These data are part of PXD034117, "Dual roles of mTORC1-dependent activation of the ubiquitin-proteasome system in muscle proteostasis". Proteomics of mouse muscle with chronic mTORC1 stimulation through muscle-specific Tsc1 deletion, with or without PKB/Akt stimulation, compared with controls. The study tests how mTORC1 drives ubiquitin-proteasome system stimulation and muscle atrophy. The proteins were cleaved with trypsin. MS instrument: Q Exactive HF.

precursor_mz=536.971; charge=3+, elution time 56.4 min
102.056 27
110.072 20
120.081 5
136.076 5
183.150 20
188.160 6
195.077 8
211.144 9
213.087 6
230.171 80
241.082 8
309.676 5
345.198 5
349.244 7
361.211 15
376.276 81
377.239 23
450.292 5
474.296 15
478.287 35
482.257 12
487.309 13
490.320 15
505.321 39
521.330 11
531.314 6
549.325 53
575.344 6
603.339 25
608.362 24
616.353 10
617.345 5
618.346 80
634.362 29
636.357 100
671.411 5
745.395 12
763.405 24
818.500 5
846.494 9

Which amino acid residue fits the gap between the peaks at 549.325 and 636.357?
Taking the difference yields 87.032, in agreement with serine (S), residue mass 87.032.

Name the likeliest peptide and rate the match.
[TMT6plex]-FTASPLEEEK[TMT6plex]
ID confidence: 0.99

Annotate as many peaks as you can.
636.357 = b4 | 376.276 = y1 | 230.171 = whole tag | 618.346 = b4-H2O | 549.325 = b3 | 505.321 = y2 | 478.287 = b2 | 634.362 = y3 | 102.056 = immonium E | 763.405 = y4 | 608.362 = a4 | 377.239 = b1 | 183.150 = int. PL-CO | 487.309 = y2-H2O | 745.395 = y4-H2O | 521.330 = a3 | 616.353 = y3-H2O | 211.144 = int. PL | 846.494 = b6 | 349.244 = a1 | 531.314 = b3-H2O | 818.500 = a6 | 120.081 = immonium F | 450.292 = a2

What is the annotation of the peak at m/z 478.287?
m/z 478.287 is b2: the first 2 residues (FT), charge 1+.

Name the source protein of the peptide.
Biliverdin reductase A (Blvra, Q9CY64), residues 151 to 160.

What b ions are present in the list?
b1, b2, b3, b4 and b6.